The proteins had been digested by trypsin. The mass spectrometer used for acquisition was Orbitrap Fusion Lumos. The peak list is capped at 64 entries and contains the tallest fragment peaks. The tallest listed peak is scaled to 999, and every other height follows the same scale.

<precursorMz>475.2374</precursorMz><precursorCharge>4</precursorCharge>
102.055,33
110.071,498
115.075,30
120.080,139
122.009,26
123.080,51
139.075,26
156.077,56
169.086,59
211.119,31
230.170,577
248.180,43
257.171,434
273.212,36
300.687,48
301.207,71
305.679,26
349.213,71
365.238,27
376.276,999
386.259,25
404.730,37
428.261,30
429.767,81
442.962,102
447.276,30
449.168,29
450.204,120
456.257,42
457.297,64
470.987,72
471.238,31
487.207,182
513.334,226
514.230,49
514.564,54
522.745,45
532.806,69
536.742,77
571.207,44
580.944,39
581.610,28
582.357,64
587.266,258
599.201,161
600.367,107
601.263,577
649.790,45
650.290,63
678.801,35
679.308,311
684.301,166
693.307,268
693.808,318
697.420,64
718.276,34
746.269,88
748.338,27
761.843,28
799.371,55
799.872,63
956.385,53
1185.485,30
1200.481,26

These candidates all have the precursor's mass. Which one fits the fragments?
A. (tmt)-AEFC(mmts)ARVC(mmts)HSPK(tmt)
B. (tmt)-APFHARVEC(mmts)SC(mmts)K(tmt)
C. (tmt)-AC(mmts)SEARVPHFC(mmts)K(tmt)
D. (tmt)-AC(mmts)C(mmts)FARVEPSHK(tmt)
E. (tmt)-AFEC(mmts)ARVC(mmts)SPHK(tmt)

Candidate D.

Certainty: very high, 99%
Fragment annotation: 376.276: y1; 513.334: y2; 257.171: y2++; 600.367: y3; 300.687: y3++; 697.420: y4; 349.213: y4++; 799.371: y11++; 301.207: b1; 450.204: b2; 599.201: b3; 746.269: b4; 487.207: b6++; 536.742: b7++; 601.263: b8++; 649.790: b9++; 693.307: b10++; 582.357: y3-H2O; 404.730: y5-H2O++; 532.806: y7-NH3++; 956.385: b6-NH3; 684.301: b10-H2O++; 273.212: a1; 571.207: a3; 718.276: a4; 470.987: precursor-NH3++++; 456.257: internal ARVE; 102.055: imm. E; 110.071: imm. H; 120.080: imm. F; 230.170: intact tag; 471.238: precursor-NH3++++ isotope; 650.290: b9++ isotope; 693.808: b10++ isotope; 799.872: y11++ isotope